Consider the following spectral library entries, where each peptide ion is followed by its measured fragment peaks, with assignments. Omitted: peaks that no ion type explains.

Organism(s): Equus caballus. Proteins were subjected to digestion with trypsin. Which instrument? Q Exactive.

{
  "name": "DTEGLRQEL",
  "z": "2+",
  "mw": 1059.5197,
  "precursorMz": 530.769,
  "mz_array": [101.071, 102.055, 112.087, 132.102, 143.118, 171.112, 187.071, 189.087, 199.071, 203.103, 213.087, 217.082, 231.097, 243.134, 327.214, 328.114, 371.193, 528.276, 545.305, 658.387, 672.330, 698.383, 715.409, 826.441, 844.452],
  "intensity_array": [76, 650, 87, 290, 75, 73, 62, 999, 715, 119, 93, 338, 58, 143, 107, 112, 71, 118, 264, 119, 85, 85, 945, 117, 625],
  "assignment": ["imm Q", "imm E", "imm R-NH3", "y(1)", "int. GL-CO", "int. GL", "int. EG", "a(2)", "b(2)-H2O", "int. TE-CO", "int. TE-H2O", "b(2)", "int. TE", "y(2)-H2O", "int. GLR", "b(3)-H2O", "y(3)-H2O", "y(4)-NH3", "y(4)", "y(5)", "b(6)", "y(6)-NH3", "y(6)", "y(7)-H2O", "y(7)"]
}
Estimated confidence: 99%

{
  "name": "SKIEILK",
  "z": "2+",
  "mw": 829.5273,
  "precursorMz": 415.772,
  "mz_array": [101.108, 102.055, 129.102, 130.086, 147.113, 198.124, 199.108, 216.134, 242.186, 260.197, 311.208, 329.218, 356.218, 363.741, 373.281, 440.250, 484.313, 502.324, 615.407],
  "intensity_array": [16, 15, 999, 167, 205, 31, 22, 108, 28, 145, 33, 35, 114, 18, 60, 12, 32, 57, 120],
  "assignment": ["imm K", "imm E", "y(1)-H2O", "y(1)-NH3", "y(1)", "b(2)-H2O", "b(2)-NH3", "b(2)", "y(2)-H2O", "y(2)", "b(3)-H2O", "b(3)", "int. IEI", "y(6)-NH3^2", "y(3)", "b(4)-H2O", "y(4)-H2O", "y(4)", "y(5)"]
}
Estimated confidence: 85%